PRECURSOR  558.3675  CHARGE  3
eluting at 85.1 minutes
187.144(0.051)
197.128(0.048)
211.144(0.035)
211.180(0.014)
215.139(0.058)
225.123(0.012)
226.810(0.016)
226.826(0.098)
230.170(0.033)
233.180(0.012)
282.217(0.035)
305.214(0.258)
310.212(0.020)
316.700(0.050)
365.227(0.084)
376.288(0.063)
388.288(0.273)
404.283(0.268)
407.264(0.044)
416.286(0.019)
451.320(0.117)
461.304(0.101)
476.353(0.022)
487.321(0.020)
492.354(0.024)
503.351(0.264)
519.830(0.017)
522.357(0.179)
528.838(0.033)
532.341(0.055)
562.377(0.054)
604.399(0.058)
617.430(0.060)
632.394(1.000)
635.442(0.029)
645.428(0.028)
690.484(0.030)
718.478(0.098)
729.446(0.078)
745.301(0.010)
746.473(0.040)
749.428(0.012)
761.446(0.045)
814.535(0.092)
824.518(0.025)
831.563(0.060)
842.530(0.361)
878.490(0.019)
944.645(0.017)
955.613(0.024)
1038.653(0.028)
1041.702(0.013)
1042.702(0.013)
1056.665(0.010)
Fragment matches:
- 451.320: y1
- 522.357: y2
- 635.442: y3
- 718.478: y4
- 831.563: y5
- 416.286: y5^2
- 944.645: y6
- 1041.702: y7
- 404.283: b1
- 503.351: b2
- 632.394: b3
- 729.446: b4
- 842.530: b5
- 955.613: b6
- 1038.653: b7
- 617.430: y3-18
- 814.535: y5-17
- 824.518: b5-18
- 376.288: a1
- 604.399: a3
- 197.128: IT[Dehydrated] internal
- 211.144: PL internal
- 310.212: LIT[Dehydrated] internal
- 407.264: PLIT[Dehydrated] internal
- 305.214: intact tag
- 1042.702: y7+i
Top hit: [TMTpro]-VVEPLIT[Dehydrated]LAK[TMTpro] (fairly high, 85%)
Monoisotopic mass: 1672.0784 Da | Mass error: +1.3 ppm | Share of listed intensity explained: 72% | Backbone bonds with an ion: 9 of 9 | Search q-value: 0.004 | Precursor neutral mass: 1672.081 Da | Residues the ladder does not order: none

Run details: enzyme=trypsin. Instrument = Orbitrap Fusion Lumos.